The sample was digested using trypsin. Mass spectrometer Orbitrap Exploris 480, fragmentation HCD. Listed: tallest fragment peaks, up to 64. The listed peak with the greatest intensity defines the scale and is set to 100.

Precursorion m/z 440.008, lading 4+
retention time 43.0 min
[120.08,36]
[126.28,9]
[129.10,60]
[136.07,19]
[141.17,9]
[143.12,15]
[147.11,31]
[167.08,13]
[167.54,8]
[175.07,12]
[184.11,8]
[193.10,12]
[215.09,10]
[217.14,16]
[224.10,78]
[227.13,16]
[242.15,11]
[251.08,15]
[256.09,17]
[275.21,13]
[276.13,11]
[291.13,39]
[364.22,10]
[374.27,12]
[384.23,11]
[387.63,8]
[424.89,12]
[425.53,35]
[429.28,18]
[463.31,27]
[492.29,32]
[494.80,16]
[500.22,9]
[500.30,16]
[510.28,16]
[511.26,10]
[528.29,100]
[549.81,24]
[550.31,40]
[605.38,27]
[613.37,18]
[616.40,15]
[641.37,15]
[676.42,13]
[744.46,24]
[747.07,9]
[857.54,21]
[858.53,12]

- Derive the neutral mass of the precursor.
  The neutral mass is 1756.003 Da, from (m/z − 1.00728) × 4.

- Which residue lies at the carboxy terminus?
  Residue: lysine (K).

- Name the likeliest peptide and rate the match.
  RVQSGIQMLQEIVKK
Posterior probability: 0.99

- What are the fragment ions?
  120.08: b2-NH3^2+; 129.10: y1-H2O; 147.11: y1; 184.11: b3-NH3^2+; 227.13: b4-H2O^2+; 242.15: internal IQ; 275.21: y2; 364.22: y6-NH3^2+; 374.27: y3; 429.28: y7^2+; 494.80: y8^2+; 500.30: a5; 510.28: b5-H2O; 511.26: b5-NH3; 528.29: b5; 549.81: y9-H2O^2+; 550.31: y9-NH3^2+; 616.40: y5; 641.37: b6; 744.46: y6; 857.54: y7

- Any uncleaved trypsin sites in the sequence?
  Yes; the enzyme missed 2, after R1 and K14.

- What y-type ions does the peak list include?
  y1, y2, y3, y5, y6, y7 and y8.

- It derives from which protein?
  Vitellogenin-3 (vit-3, Q9N4J2), residues 736 to 750 (shared; other genes: 2).